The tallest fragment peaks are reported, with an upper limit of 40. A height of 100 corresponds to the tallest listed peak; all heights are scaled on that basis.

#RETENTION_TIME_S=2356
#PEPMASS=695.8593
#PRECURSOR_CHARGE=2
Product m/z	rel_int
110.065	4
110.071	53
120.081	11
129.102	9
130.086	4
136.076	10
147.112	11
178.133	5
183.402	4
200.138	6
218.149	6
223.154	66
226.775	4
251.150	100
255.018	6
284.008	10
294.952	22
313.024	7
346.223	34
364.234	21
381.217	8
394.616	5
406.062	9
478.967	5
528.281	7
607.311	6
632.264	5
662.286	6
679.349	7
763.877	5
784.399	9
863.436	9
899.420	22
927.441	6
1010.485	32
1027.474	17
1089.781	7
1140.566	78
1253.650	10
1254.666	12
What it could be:
1. HLIQDAGQFYAK (confidence 99%)
Calculated mass: 1389.7041 Da | Intensity explained: 75% | Neutral mass: 1389.704 Da | Order not shown by the fragments: A6-Q8
Peak annotations:
ion	m/z
b2	251.15
y10	1140.57
a2	223.15
imm(H)	110.07
b3-H2O	346.22
y8	899.42
b3	364.23
y9	1027.47
imm(F)	120.08
y1	147.11
imm(Y)	136.08
y11	1253.65
b8	863.44
y1-H2O	129.10
y7	784.40
y3	381.22
y4	528.28
y2	218.15
y2-H2O	200.14
y1-NH3	130.09

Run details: Material from Homo sapiens was analysed. Note that fragmentation was by HCD.